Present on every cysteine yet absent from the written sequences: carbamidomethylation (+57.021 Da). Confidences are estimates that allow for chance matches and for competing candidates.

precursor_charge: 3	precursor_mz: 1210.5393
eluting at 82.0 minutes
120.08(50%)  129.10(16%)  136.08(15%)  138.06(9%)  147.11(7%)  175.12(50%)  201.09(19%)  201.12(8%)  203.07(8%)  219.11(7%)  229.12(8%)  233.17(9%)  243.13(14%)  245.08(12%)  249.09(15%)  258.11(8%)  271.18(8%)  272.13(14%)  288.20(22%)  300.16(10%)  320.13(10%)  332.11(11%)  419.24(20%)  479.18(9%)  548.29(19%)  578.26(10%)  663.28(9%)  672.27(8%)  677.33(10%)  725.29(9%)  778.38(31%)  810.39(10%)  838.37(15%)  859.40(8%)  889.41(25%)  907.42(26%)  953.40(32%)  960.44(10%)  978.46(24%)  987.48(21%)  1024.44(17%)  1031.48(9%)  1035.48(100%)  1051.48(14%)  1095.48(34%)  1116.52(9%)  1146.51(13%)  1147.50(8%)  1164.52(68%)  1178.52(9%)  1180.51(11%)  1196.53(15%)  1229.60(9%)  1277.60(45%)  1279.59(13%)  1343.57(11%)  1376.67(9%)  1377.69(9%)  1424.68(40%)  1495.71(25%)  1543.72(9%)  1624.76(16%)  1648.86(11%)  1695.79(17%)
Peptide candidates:
1) YREEM(ox)IDAATM(ox)FSDELAEAFLEGAETEEMIR - 99%
Modified residues: oxidation on M5 and oxidation on M11
Elemental formula: C154H237N37O58S3
Backbone bonds with an ion: 23 of 30
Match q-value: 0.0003
Organism: Treponema denticola
Neutral mass: 3628.596 Da
Order taken from the database: Y1-E4, F12-L16
Peak identities:
120.08(50%)[F immonium]  129.10(16%)[unassigned]  136.08(15%)[Y immonium]  138.06(9%)[unassigned]  147.11(7%)[unassigned]  175.12(50%)[y1]  201.09(19%)[internal AE]  201.12(8%)[internal ID-CO]  203.07(8%)[internal SD]  219.11(7%)[internal AF]  229.12(8%)[internal ID]  233.17(9%)[unassigned]  243.13(14%)[internal EL]  245.08(12%)[internal DE]  249.09(15%)[internal TM(ox)]  258.11(8%)[internal DAA]  271.18(8%)[y2-NH3]  272.13(14%)[internal AEA]  288.20(22%)[y2]  300.16(10%)[internal IDA]  320.13(10%)[internal ATM(ox)]  332.11(11%)[internal SDE]  419.24(20%)[y3]  479.18(9%)[internal FSDE]  548.29(19%)[y4]  578.26(10%)[b4]  663.28(9%)[b11-H2O(2+)]  672.27(8%)[unassigned]  677.33(10%)[y5]  725.29(9%)[b5]  778.38(31%)[y6]  810.39(10%)[a6]  838.37(15%)[b6]  859.40(8%)[unassigned]  889.41(25%)[y7-H2O]  907.42(26%)[y7]  953.40(32%)[b7]  960.44(10%)[y8-H2O]  978.46(24%)[y8]  987.48(21%)[unassigned]  1024.44(17%)[b8]  1031.48(9%)[b9-CH4SO]  1035.48(100%)[y9]  1051.48(14%)[unassigned]  1095.48(34%)[b9]  1116.52(9%)[unassigned]  1146.51(13%)[y10-H2O]  1147.50(8%)[y10-NH3]  1164.52(68%)[y10]  1178.52(9%)[b10-H2O]  1180.51(11%)[unassigned]  1196.53(15%)[b10]  1229.60(9%)[unassigned]  1277.60(45%)[y11]  1279.59(13%)[unassigned]  1343.57(11%)[b11]  1376.67(9%)[unassigned]  1377.69(9%)[unassigned]  1424.68(40%)[y12]  1495.71(25%)[y13]  1543.72(9%)[unassigned]  1624.76(16%)[y14]  1648.86(11%)[unassigned]  1695.79(17%)[y15]

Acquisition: Biological source: Treponema denticola ATCC 35405. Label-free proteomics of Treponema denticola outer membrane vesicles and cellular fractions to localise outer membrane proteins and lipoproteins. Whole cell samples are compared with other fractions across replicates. Conditions of this sample: strain: ATCC 35405. Protease for the digest: trypsin. Peptides were fragmented with HCD and the spectra were recorded on Q Exactive.